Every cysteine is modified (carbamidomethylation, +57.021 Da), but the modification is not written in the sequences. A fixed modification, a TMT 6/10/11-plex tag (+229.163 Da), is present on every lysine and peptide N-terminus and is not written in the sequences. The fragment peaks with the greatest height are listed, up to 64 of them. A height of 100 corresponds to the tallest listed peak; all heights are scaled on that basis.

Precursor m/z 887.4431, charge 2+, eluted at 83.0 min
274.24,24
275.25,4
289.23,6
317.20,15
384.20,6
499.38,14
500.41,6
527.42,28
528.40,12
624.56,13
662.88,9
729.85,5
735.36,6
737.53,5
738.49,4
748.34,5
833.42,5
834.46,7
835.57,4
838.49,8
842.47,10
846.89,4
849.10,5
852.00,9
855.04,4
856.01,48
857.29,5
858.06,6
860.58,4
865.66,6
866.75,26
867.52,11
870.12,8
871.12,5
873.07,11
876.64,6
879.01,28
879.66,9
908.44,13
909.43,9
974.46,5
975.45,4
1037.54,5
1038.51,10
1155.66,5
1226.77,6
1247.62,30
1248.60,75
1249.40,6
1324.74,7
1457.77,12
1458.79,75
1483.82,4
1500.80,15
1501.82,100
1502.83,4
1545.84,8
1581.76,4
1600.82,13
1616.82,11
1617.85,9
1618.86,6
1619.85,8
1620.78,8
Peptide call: SPIPLECGAACDVR
Reliability: 99%
Chemical formula: C71[13C]4H125N20[15N]O24S2
Calculated monoisotopic mass: 1772.8752 Da
Share of listed intensity explained: 28%
Backbone bonds with an ion: 7 of 13
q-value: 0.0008
Protein's organism: Homo sapiens
Precursor neutral mass: 1772.872 Da
Order not fixed by the main ion series: P2-I3, G8-D12, V13-R14
Explained peaks:
y(11) 1247.62
b(3) 527.42
b(6) 866.75
y(2) 274.24
b(1) 317.20
b(12) 1500.80
a(3) 499.38
y(8) 908.44
b(4) 624.56
y(13) 1457.77
b(3)+i 528.40
y(8)+i 909.43
a(1) 289.23
b(5) 737.53
y(7) 748.34
y(9) 1037.54
b(13)-H2O 1581.76

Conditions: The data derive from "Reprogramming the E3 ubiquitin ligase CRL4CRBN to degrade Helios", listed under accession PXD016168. Organism: Homo sapiens. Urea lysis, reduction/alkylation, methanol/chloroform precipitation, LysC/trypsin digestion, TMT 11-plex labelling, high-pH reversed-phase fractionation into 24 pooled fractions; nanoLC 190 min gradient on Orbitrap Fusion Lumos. The sample: run type: fraction series; strain: Jurkat; material: cells; health: T-cell acute lymphoblastic leukemia cell line; time: 4 hours; tmt channels: vehicle (DMSO) x3, ALV1 1 µM, ALV2 1 µM; fraction: 14. Proteins were proteolysed with trypsin. Spectra were acquired by CID fragmentation; the instrument was Orbitrap Fusion Lumos. Low-resolution MS/MS; allow 0.5 m/z on fragment masses.